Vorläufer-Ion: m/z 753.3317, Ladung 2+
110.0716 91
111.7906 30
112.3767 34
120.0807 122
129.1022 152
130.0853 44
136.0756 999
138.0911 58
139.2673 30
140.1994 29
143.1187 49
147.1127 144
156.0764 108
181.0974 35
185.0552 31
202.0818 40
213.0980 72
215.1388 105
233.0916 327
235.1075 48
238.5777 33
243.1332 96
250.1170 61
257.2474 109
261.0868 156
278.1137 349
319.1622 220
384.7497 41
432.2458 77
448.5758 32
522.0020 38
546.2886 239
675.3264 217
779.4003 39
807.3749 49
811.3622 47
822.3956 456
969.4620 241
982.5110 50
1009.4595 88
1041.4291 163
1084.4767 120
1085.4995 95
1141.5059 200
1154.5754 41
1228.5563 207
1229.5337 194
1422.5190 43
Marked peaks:
147.1127 y1
319.1622 y3
432.2458 y4
546.2886 y5
675.3264 y6
822.3956 y7
969.4620 y8
1084.4767 y9
1141.5059 y10
1228.5563 y11
278.1137 b2
129.1022 y1-H2O
130.0853 y1-NH3
261.0868 b2-NH3
250.1170 a2
202.0818 int(NS)
120.0807 imm. F
136.0756 imm. Y
Top candidate: YNSGN(deam)FFENLGDK 0.98
Formula: C67H92N16O24
Precursor mass error: +1.2 ppm
Explained intensity: 65%
Bonds covered: 10 of 12
Precursor neutral mass: 1504.649 Da
Residues whose order the peaks leave open: Y1-N2, G11-D12

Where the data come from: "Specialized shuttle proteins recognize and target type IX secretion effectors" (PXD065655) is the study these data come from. The sample under study is from Flavobacterium johnsoniae. Sample details: strain: CJ1827 (streptomycin-resistant derivative of ATCC 17061); material: cell lysate; medium: Casitone Yeast Extract (CYE); extract: anti-GFP co-immunoprecipitation after DSSO cross-linking. The sample was digested using trypsin. The peptides were measured on Q Exactive Plus. Peaks come from MaxQuant's processed lists, in which most multiply charged fragments are given as 1+.